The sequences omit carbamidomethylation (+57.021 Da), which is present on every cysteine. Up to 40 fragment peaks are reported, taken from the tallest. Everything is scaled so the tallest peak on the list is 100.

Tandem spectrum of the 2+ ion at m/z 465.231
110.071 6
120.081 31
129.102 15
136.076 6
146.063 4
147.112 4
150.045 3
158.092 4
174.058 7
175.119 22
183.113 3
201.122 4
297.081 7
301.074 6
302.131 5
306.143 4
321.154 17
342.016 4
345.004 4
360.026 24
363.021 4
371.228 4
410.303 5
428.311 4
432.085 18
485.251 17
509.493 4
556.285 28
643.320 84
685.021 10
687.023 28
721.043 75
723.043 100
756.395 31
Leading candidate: [Acetyl]-MLSAFYR 95%
PTMs: acetylation on the N-terminus
Chemical formula: C43H64N10O11S
Monoisotopic mass: 928.4477 Da
Intensity explained: 39%
Bond coverage: 5 of 6
Observed mass: 928.447 Da
Labelled peaks: imm F (120.081); imm Y (136.076); a_1 (146.063); y_1-NH3 (158.092); b_1 (174.058); y_1 (175.119); internal LS-H2O (183.113); internal LS (201.122); internal SAF (306.143); y_2-NH3 (321.154); y_3 (485.251); y_4 (556.285); y_5 (643.320)

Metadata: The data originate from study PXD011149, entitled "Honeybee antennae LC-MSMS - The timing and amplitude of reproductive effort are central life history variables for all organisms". The biological source of the sample is Apis mellifera. The study asks why honey bees selected for royal jelly production raise far more queens, focusing on sensory differences in nurse bees. Antennal proteomes of nurse bees from unselected Italian bees and royal jelly bees (3 colonies each) were compared by label-free quantification. The peptides result from digestion with trypsin. Which instrument? Q Exactive.